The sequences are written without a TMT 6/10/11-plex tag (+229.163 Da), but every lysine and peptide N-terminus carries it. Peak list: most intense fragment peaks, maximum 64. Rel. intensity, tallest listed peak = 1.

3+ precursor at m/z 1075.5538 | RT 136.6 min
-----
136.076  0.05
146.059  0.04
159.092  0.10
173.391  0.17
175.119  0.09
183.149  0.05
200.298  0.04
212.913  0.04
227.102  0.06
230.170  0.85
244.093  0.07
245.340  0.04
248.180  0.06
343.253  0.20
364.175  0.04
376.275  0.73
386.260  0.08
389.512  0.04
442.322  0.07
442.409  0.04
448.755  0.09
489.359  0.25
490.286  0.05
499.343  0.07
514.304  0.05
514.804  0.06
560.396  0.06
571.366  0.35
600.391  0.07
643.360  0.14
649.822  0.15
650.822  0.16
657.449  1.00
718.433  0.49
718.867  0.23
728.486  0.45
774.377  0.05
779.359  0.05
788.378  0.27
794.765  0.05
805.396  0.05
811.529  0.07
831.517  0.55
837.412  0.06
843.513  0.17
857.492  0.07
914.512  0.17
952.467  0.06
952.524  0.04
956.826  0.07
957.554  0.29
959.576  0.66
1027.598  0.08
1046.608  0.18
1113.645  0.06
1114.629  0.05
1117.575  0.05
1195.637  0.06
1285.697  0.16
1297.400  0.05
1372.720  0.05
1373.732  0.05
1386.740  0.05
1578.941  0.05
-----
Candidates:
* IVEFLQSM(ox)NEISAMTGDGVNDAPALK [98%]
Matched intensity: 66%
Cleavages seen: 17 of 25
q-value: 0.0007
Protein match: Calcium-transporting ATPase sarcoplasmic/endoplasmic reticulum type (SERCA, P22700)
Location: 687-712
Organism: Drosophila melanogaster
Measured neutral mass: 3223.640 Da
Peak identities:
376.28,y_1+
489.36,y_2+
560.40,y_3+
657.45,y_4+
728.49,y_5+
843.51,y_6+
957.55,y_7+
1113.65,y_9+
1285.70,y_11+
1386.74,y_12+
343.25,b_1+
442.32,b_2+
571.37,b_3+
718.43,b_4+
831.52,b_5+
959.58,b_6+
1046.61,b_7+
244.09,internal-NE
230.17,tag ion

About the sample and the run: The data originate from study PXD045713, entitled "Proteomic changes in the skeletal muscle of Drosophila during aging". Organism: Drosophila melanogaster. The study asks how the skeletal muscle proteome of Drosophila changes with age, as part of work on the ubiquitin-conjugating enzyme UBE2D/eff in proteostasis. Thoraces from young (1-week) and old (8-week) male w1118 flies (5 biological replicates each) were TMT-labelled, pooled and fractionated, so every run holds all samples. Conditions of this sample: run type: fraction series; strain: w1118; material: thorax (skeletal muscle), male; mixed conditions: age 1 week and 8 weeks; fraction: 12. The proteins underwent trypsin digestion. Spectra were recorded on Orbitrap Fusion using HCD fragmentation.